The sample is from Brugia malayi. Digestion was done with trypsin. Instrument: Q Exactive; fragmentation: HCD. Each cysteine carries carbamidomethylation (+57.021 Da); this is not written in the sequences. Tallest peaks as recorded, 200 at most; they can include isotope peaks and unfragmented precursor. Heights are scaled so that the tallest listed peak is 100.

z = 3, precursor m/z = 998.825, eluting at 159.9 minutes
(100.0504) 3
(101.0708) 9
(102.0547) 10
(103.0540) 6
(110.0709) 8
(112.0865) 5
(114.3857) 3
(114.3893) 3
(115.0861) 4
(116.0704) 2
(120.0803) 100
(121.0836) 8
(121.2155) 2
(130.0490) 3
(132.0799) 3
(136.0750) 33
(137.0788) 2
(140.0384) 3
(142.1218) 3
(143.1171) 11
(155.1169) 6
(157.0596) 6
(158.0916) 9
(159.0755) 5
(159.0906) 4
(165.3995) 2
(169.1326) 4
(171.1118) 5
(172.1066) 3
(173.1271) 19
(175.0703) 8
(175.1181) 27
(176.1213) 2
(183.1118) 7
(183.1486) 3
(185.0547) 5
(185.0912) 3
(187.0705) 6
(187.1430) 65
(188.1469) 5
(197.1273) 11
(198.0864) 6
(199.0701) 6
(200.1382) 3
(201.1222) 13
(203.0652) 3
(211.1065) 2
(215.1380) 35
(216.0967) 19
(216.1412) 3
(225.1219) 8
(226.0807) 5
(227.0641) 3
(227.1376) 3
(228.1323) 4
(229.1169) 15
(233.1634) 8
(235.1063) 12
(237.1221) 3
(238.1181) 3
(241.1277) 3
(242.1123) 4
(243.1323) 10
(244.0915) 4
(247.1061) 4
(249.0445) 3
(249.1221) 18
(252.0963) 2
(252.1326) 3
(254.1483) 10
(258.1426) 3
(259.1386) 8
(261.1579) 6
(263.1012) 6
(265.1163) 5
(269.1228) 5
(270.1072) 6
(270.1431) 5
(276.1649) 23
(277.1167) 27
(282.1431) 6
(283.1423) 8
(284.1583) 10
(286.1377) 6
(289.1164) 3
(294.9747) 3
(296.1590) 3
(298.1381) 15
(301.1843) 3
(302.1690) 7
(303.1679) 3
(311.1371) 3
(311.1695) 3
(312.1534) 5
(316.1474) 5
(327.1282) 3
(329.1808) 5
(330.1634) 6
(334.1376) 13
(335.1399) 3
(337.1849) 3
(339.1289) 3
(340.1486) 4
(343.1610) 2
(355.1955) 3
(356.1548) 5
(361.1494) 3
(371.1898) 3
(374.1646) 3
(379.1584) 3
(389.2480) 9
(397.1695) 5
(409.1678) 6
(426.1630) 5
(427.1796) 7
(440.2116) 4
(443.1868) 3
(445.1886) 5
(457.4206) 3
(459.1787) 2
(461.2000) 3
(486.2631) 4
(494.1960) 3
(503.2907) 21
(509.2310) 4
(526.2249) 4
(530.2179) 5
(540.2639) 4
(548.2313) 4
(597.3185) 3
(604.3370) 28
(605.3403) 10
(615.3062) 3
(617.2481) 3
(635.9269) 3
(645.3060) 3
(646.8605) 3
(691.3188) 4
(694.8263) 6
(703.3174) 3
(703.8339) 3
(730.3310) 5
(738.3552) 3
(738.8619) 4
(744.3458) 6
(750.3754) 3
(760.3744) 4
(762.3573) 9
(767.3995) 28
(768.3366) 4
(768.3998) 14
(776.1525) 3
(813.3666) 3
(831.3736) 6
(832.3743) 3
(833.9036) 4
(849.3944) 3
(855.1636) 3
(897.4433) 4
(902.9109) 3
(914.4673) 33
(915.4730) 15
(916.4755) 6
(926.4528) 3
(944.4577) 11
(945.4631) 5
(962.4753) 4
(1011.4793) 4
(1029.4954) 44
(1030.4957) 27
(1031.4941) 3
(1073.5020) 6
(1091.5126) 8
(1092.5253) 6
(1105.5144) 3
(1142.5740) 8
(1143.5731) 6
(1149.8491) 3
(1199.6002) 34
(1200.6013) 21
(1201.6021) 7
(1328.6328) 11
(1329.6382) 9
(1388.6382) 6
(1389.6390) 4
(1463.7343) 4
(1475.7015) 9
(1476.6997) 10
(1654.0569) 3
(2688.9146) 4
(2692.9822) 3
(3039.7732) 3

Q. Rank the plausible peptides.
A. TLSSSSQASIEIDSLFEGIDFYTNITR (secure, 99%)

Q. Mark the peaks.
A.
ion	m/z
y1	175.1181
y2	276.1649
y3	389.2480
y4	503.2907
y5	604.3370
y6	767.3995
y7	914.4673
y8	1029.4954
y9	1142.5740
y10	1199.6002
y11	1328.6328
y12	1475.7015
y12^2	738.3552
b2	215.1380
b3	302.1690
b7	691.3188
b8	762.3573
b9	849.3944
b10	962.4753
b11	1091.5126
y1-NH3	158.0916
y2-NH3	259.1386
y4-NH3	486.2631
y6-NH3	750.3754
y7-NH3	897.4433
y8-H2O	1011.4793
b2-H2O	197.1273
b3-H2O	284.1583
b4-H2O	371.1898
b8-H2O	744.3458
b9-H2O	831.3736
b10-H2O	944.4577
b11-H2O	1073.5020
b14-H2O	1388.6382
a2	187.1430
int(GI-CO)	143.1171
int(SS-H2O)	157.0596
int(AS)	159.0755
int(GI)	171.1118
int(LS-CO)	173.1271
int(SS)	175.0703
int(LS-H2O)	183.1118
int(DS-H2O)	185.0547
int(EG)	187.0705
int(SQ-H2O)	198.0864
int(NI-CO)	200.1382
int(LS)	201.1222
int(DS)	203.0652
int(SQ)	216.0967
int(IE-H2O)	225.1219
int(NI)	228.1323
int(ID)	229.1169
int(LF-CO)	233.1634
int(DF-CO)	235.1063
int(YT-CO)	237.1221
int(IE)	243.1323
int(YT-H2O)	247.1061
int(FE-CO)	249.1221
int(LF)	261.1579
int(DF)	263.1012
int(YT)	265.1163
int(FE)	277.1167
int(FY-CO)	283.1423
int(GID)	286.1377
int(IDS-H2O)	298.1381
int(FY)	311.1371
int(TNI-H2O)	311.1695
int(SIE-H2O)	312.1534
int(IDS)	316.1474
int(TNI)	329.1808
int(SIE)	330.1634
int(FEG)	334.1376
int(YTN-H2O)	361.1494
int(SSQA)	374.1646
int(YTN)	379.1584
int(DFY)	426.1630
int(EIDS)	445.1886
int(FYTN)	526.2249
immonium Q	101.0708
immonium E	102.0547
immonium R-NH3	112.0865
immonium F	120.0803
immonium Y	136.0750
immonium F 13C	121.0836
immonium Y 13C	137.0788
y1 13C	176.1213
a2 13C	188.1469
b2 13C	216.1412
int(FEG) 13C	335.1399
y5 13C	605.3403
y12^2 13C	738.8619
y6 13C	768.3998
b9-H2O 13C	832.3743
y7 13C	915.4730
y7 13C2	916.4755
b10-H2O 13C	945.4631
y8 13C	1030.4957
y8 13C2	1031.4941
b11 13C	1092.5253
y9 13C	1143.5731
y10 13C	1200.6013
y10 13C2	1201.6021
y11 13C	1329.6382
b14-H2O 13C	1389.6390
y12 13C	1476.6997